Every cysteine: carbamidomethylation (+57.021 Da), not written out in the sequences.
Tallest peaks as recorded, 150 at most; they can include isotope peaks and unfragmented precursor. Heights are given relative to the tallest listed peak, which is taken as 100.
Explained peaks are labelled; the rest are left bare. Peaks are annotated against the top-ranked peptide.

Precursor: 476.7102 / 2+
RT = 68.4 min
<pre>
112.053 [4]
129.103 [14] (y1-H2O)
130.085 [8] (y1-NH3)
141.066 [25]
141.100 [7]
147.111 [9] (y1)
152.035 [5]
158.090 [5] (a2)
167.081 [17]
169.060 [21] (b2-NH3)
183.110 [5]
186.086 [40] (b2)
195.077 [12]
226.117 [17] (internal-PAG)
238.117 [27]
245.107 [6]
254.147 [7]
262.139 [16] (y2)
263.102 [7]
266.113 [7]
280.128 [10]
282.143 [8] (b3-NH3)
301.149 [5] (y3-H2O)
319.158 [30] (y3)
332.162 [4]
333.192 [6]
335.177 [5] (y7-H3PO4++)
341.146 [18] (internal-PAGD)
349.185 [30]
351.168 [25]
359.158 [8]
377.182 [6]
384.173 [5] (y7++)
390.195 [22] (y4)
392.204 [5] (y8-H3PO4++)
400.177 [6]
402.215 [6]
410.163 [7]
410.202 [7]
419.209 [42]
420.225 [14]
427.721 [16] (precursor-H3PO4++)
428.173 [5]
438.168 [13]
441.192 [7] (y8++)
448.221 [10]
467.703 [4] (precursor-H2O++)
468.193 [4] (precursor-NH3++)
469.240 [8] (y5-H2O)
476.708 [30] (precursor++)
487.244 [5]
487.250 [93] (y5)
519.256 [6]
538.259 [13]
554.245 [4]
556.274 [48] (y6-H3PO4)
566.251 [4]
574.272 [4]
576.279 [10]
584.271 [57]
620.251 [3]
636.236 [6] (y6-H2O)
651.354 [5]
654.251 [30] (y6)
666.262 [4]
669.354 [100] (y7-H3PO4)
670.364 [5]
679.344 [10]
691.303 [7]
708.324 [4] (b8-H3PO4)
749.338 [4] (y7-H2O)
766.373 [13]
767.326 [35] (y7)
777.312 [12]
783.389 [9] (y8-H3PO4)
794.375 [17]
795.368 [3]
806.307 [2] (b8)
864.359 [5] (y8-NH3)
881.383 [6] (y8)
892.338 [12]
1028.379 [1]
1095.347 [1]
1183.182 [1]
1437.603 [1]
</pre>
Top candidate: ANLS[Phospho]PAGDK
Reliability: confident
Modifications: phosphorylation on S4
Formula: C36H62N11O17P
Monoisotopic mass: 951.4063 Da
Matched intensity: 55%
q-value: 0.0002

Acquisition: Sample origin: Arabidopsis thaliana. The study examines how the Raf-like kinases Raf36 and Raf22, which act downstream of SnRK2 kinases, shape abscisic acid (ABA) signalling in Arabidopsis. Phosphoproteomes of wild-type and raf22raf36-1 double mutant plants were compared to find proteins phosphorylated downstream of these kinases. Protein cleavage by trypsin. Instrument | TripleTOF 5600.